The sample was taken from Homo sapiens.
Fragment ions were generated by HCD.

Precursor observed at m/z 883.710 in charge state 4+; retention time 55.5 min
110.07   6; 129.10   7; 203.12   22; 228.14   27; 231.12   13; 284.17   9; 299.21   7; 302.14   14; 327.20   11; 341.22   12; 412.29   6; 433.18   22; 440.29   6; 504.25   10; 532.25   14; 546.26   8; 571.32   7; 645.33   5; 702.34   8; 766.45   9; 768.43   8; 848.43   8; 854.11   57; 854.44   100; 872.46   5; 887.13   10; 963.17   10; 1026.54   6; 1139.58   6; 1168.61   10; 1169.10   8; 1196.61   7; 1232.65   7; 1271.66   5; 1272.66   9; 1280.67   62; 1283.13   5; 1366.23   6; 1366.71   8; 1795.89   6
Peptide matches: {"MVSDVLGVAVPAGPLTTKPDYAGHQLQQIMEHK picked at isotope +1": 0.85, "another sequence or form": 0.15}
Formula: C156H252N42O47S2
Monoisotopic mass: 3529.8061 Da
Explained intensity: 76%
Bonds covered: 10 of 32
Protein's organism: Homo sapiens
Measured neutral mass: 3530.811 Da (M+1 peak)
Stretches of unproven order: M1-V2, S3-D4, V8-A9, P11-A12, G13-Q25, L26-E31, H32-K33
Marked peaks: 284.17 y2, 1026.54 y8, 1196.61 y21 2+, 1280.67 y23 2+, 854.11 y23 3+, 887.13 y24 3+, 231.12 b2, 433.18 b4, 532.25 b5, 645.33 b6, 702.34 b7, 872.46 b9, 129.10 y1-H2O, 1271.66 y23-H2O 2+, 854.44 b9-H2O, 203.12 a2, 504.25 a5, 228.14 int. GVA, 302.14 int. VSD, 327.20 int. TKP, 341.22 int. LGVA, 110.07 imm H